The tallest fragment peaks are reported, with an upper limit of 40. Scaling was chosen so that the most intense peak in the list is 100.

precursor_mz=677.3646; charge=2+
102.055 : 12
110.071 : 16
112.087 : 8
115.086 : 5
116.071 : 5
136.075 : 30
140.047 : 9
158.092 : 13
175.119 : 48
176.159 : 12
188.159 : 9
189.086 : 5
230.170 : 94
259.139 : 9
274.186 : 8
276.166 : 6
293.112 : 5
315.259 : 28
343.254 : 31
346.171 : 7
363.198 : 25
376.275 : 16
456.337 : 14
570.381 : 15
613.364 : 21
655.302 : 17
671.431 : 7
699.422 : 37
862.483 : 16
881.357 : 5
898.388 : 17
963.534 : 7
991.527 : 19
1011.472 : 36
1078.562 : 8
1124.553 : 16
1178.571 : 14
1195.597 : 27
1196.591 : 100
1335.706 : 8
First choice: [+229.1629]-ILNEYESTR
P(correct): 99%
Runners-up: none
PTMs: a TMT 6/10/11-plex tag on the N-terminus
Elemental formula: C56[13C]4H97N14[15N]O20
Precursor error: +0.6 ppm
Matched intensity: 66%
Bond coverage: 8 of 8
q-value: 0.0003
From protein: E3 ubiquitin-protein ligase LRSAM1 (NEMVEDRAFT_v1g241634, A7RYU6)
Taxon: Nematostella vectensis
Neutral mass: 1352.715 Da
Fragment annotation: 102.055 E immonium, 112.087 R-17 immonium, 136.075 Y immonium, 158.092 y1-17, 175.119 y1, 189.086 internal ST, 230.170 cleaved tag, 259.139 y2-17, 276.166 y2, 293.112 internal EY, 315.259 a1, 343.254 b1, 346.171 y3-17, 363.198 y3, 456.337 b2, 570.381 b3, 655.302 y5, 671.431 a4, 699.422 b4, 862.483 b5, 881.357 y7-17, 898.388 y7, 963.534 a6, 991.527 b6, 1011.472 y8, 1078.562 b7

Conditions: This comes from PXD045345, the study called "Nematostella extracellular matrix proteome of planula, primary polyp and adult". The sample derives from Nematostella vectensis. Conditions of this sample: material: decellularized mesoglea (extracellular matrix). The digesting enzyme was trypsin. Source instrument: Q Exactive.